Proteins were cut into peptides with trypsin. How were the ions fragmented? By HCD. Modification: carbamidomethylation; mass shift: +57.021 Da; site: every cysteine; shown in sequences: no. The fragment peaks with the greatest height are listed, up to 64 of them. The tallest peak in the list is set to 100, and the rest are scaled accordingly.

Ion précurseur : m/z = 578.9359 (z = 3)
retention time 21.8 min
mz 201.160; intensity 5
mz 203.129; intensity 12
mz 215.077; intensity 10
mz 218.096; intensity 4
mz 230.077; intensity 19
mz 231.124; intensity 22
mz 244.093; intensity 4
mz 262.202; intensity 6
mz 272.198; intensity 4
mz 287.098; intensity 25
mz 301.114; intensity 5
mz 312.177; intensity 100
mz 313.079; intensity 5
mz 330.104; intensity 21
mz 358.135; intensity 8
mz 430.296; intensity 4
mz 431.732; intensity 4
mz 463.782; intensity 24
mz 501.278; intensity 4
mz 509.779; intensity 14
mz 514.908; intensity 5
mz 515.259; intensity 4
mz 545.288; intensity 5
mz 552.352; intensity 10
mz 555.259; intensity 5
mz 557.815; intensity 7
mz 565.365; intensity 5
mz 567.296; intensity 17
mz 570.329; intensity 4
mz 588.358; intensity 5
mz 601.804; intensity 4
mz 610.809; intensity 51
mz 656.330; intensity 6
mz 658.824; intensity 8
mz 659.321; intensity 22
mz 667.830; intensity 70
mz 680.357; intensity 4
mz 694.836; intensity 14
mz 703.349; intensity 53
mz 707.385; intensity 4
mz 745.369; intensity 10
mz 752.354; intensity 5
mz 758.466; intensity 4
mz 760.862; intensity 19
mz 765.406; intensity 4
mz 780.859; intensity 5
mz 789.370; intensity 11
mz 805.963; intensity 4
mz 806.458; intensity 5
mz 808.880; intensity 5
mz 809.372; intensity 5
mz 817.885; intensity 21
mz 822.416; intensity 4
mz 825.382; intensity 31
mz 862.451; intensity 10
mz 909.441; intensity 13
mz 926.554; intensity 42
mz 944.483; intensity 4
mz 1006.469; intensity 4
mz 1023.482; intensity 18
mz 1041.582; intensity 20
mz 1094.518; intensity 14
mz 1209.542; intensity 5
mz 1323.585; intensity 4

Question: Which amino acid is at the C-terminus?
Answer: R, that is, arginine.

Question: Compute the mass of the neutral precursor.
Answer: In daltons, 1733.786, from (m/z − 1.00728) × 3.

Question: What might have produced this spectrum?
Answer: (carb)-GGGDANSDRPPLQDHR, firm

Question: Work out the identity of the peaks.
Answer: 312.177 y2; 667.830 y11++; 703.349 y12++; 610.809 y10++; 659.321 y11-NH3++; 330.104 b4; 817.885 y15++; 760.862 y13++; 230.077 GGD internal; 567.296 y9++; 694.836 y12-NH3++; 509.779 y8++; 789.370 y14++; 862.451 y7; 215.077 b3; 658.824 y11-H2O++; 358.135 GDAN internal; 301.114 DAN internal; 555.259 y4; 752.354 y13-NH3++; 809.372 y15-NH3++; 780.859 y14-NH3++; 808.880 y15-H2O++; 601.804 y10-H2O++; 244.093 QD internal; 431.732 y7++

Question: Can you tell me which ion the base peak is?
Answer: The signal at m/z 312.177 corresponds to y2, namely the last 2 residues (HR), charge 1+.

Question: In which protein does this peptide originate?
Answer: RNA polymerase II-associated protein 1 (RPAP1, Q9BWH6), residues 39 to 54.